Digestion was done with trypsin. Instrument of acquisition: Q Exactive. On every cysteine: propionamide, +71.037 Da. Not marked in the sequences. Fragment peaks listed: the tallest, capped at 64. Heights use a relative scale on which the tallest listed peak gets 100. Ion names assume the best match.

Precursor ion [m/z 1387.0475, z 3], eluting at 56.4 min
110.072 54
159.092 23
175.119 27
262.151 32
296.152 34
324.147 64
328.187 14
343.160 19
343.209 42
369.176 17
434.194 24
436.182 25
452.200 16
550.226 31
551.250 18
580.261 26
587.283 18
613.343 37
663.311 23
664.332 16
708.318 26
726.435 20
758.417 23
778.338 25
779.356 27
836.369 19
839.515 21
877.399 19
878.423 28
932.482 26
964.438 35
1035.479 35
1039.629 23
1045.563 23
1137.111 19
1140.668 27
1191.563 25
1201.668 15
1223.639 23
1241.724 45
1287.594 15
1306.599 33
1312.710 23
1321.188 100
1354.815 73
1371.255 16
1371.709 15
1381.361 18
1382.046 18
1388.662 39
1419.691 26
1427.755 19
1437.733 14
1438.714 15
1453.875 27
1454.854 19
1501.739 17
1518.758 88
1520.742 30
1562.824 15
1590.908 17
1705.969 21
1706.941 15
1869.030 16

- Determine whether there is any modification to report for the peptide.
  No, none.

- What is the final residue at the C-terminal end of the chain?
  It is arginine (R).

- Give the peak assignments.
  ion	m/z
y1	175.119
y3	343.209
y6	613.343
y7	726.435
y8	839.515
y10	1039.629
y11	1140.668
y12	1241.724
y13	1354.815
y14	1453.875
y15	1590.908
y16	1705.969
y17	1869.030
y20^2+	1137.111
y24^2+	1321.188
y29^2+	1562.824
b2	324.147
b3	452.200
b4	580.261
b5	708.318
b6	836.369
b7	964.438
b8	1035.479
b10	1191.563
b11	1306.599
b12	1419.691
b13	1518.758
b3-H2O	434.194
b10-H2O^2+	587.283
b13-NH3	1501.739
a2	296.152
p-NH3^3+	1381.361
internal-VDL	328.187
internal-AGVD	343.160
internal-PVGD	369.176
immonium H	110.072
immonium W	159.092

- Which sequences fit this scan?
  #1 HWQQQQQAGVDLVPVGDFAWYDHVLTTSLLLGNVPAR, probability 0.99